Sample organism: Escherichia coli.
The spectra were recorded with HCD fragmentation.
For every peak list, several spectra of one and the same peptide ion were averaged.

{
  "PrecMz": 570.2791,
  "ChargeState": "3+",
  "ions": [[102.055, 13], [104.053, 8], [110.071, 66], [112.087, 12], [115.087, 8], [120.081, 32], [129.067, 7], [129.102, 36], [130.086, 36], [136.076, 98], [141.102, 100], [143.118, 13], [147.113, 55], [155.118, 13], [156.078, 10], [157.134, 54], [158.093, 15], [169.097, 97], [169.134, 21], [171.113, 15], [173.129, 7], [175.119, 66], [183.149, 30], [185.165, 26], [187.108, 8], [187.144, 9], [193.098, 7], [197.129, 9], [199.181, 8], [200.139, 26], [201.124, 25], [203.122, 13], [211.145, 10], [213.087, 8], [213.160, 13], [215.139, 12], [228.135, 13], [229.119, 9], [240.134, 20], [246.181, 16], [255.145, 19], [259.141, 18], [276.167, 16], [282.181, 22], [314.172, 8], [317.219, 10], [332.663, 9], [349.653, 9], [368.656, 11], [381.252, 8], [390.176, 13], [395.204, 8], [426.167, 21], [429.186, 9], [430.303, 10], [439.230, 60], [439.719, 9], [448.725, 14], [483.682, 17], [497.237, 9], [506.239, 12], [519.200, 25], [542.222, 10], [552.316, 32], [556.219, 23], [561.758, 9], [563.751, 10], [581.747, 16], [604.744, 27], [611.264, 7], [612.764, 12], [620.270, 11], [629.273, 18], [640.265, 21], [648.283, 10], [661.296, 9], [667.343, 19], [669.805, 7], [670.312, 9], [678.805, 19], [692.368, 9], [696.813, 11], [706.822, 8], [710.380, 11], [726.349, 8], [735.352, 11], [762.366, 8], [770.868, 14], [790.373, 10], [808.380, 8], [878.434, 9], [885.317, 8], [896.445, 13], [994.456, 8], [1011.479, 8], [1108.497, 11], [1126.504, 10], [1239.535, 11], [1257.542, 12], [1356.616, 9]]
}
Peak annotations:
102.06	imm(E)
104.05	imm(M)
129.10	y1-H2O
130.09	y1-NH3
141.10	a2
147.11	y1
169.10	b2
240.13	b3
246.18	y2
282.18	int(PAI)
314.17	int(ELA)
317.22	y3
381.25	int(PAIV)
430.30	y4
439.72	y8-H2O²⁺
448.73	y8²⁺
497.24	y9-H2O²⁺
506.24	y9²⁺
563.75	y10²⁺
620.27	y11-H2O²⁺
629.27	y11²⁺
669.81	y12-H2O²⁺
670.31	y12-H2O²⁺+i
678.81	y12²⁺
726.35	y13-H2O²⁺
735.35	y13²⁺
762.37	y14-NH3²⁺
770.87	y14²⁺
808.38	y7-NH3
878.43	y8-H2O
896.45	y8
994.46	y9-NH3
1011.48	y9
1108.50	y10-H2O
1126.50	y10
1239.54	y11-H2O
1257.54	y11
1356.62	y12
Assignment: APAIVMDDADLELAVK with a potassium ion in place of a proton (+37.956 Da) (unlocalised), favoured; or APAIVMDDADIELAVK and a potassium ion in place of a proton (+37.956 Da), position not fixed by the fragments, outside chance